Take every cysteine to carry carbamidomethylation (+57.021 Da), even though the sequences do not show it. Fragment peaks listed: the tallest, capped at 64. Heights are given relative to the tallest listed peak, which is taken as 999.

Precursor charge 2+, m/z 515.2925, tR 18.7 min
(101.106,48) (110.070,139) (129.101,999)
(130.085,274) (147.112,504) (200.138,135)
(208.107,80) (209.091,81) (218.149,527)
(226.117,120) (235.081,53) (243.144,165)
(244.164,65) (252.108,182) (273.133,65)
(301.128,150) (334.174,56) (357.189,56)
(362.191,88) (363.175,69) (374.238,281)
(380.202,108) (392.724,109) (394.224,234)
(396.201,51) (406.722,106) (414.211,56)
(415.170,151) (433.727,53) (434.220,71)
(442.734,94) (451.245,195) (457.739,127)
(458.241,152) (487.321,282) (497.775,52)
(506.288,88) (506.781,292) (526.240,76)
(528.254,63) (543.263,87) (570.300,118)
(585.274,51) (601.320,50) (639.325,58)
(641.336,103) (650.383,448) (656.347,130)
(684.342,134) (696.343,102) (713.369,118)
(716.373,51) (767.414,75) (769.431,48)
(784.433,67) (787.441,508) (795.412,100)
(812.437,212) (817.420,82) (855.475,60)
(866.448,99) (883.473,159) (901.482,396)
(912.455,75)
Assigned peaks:
147.112 y1 +K
218.149 y2 +A
374.238 y4 +GV
487.321 y5 +I
244.164 y5²⁺
650.383 y6 +Y
787.441 y7 +H
394.224 y7²⁺
901.482 y8 +N
451.245 y8²⁺
243.144 b2 +KN
380.202 b3 +H
543.263 b4 +Y
656.347 b5 +I
713.369 b6 +G
357.189 b6²⁺
812.437 b7 +V
406.722 b7²⁺
883.473 b8 +A
129.101 y1-H2O
130.085 y1-NH3
200.138 y2-H2O
442.734 y8-NH3²⁺
226.117 b2-NH3
362.191 b3-H2O
363.175 b3-NH3
526.240 b4-NH3
639.325 b5-NH3
696.343 b6-NH3
795.412 b7-NH3
866.448 b8-NH3
433.727 b8-NH3²⁺
101.106 a1
855.475 a8
506.288 precursor-H2O²⁺
506.781 precursor-NH3²⁺
252.108 NH internal
273.133 HY-CO internal
301.128 HY internal
334.174 YIG internal
414.211 HYI internal
415.170 NHY internal
528.254 NHYI internal
110.070 H immonium
Potential peptides:
* KNHYIGVAK (99%)
Modified residues: none | Formula: C47H76N14O12 | Mass error: -6.1 ppm | Intensity explained: 83% | Bond coverage: 8 of 8 | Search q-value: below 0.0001 | Protein: RagB/SusD domain protein (Fjoh_4815, A5FAF6) | Location: 135-143 | Precursor neutral mass: 1028.570 Da

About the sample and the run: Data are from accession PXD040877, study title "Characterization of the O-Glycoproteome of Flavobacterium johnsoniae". Biological source: Flavobacterium johnsoniae UW101. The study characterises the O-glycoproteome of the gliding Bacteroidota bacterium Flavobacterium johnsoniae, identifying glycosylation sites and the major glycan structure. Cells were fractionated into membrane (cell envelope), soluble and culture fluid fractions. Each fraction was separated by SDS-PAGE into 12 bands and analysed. The sample: strain: UW101; material: soluble fraction; extract: SDS-PAGE gel bands, trypsin digest. Protein cleavage by trypsin. The experiment used Orbitrap Fusion Lumos as its mass spectrometer.